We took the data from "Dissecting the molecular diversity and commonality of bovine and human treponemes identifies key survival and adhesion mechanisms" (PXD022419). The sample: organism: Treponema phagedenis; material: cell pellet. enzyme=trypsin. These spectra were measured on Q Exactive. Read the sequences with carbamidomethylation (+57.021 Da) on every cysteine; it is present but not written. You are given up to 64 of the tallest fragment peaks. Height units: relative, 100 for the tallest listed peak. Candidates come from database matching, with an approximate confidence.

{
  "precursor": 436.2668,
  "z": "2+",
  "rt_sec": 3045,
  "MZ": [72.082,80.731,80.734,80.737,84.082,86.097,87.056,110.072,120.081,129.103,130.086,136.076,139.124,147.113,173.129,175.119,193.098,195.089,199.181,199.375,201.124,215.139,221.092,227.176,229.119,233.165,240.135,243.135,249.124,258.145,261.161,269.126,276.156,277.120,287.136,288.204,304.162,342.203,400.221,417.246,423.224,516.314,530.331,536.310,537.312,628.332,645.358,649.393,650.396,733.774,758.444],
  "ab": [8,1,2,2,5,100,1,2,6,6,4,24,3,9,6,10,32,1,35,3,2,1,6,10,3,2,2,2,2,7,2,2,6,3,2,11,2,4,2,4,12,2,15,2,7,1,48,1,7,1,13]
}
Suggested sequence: LLDLIER
Probability correct: 95%
Not ruled out: none
PTMs: none; Cleavages seen: 6 of 6; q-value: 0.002; Order not fixed by the main ion series: none
Ion assignments: 86.097: imm. L/I; 645.358: y5; 199.181: a2; 530.331: y4; 758.444: y6; 175.119: y1; 227.176: b2; 342.203: b3; 417.246: y3; 229.119: LD internal; 201.124: LD-CO internal; 243.135: IE internal; 287.136: y2-NH3; 304.162: y2; 400.221: y3-NH3; 215.139: IE-CO internal; 628.332: y5-NH3